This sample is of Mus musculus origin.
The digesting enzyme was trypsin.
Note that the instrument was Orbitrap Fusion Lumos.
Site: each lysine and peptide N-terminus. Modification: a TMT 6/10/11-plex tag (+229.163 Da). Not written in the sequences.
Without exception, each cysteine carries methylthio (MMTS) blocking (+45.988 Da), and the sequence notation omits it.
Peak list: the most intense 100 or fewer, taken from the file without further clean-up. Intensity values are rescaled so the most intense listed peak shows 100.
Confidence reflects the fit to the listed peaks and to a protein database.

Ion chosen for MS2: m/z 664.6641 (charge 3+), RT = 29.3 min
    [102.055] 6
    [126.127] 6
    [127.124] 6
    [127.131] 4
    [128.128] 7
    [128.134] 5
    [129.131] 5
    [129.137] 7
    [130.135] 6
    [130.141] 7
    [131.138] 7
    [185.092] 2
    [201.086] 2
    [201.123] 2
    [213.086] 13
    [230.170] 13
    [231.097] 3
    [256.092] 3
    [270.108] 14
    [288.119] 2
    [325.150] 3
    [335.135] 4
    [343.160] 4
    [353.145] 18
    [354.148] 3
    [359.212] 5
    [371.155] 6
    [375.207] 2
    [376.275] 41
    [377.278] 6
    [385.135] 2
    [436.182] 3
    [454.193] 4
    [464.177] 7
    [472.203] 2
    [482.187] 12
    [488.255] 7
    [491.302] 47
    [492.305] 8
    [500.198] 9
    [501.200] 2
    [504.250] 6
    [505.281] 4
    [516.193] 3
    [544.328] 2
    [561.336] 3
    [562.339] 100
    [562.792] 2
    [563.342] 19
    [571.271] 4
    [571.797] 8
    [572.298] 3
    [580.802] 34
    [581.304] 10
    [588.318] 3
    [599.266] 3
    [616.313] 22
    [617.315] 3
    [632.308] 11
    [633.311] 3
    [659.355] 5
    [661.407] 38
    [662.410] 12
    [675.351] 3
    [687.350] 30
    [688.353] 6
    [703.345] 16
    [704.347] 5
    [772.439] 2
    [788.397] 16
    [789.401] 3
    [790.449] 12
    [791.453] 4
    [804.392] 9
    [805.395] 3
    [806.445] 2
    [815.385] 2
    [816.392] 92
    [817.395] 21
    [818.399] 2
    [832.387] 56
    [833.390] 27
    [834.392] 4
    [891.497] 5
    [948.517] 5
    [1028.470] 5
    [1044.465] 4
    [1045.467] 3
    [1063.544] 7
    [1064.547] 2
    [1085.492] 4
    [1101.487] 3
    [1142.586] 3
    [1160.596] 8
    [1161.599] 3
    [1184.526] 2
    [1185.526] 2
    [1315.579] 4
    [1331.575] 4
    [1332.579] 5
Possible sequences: unidentified
Neutral mass: 1990.970 Da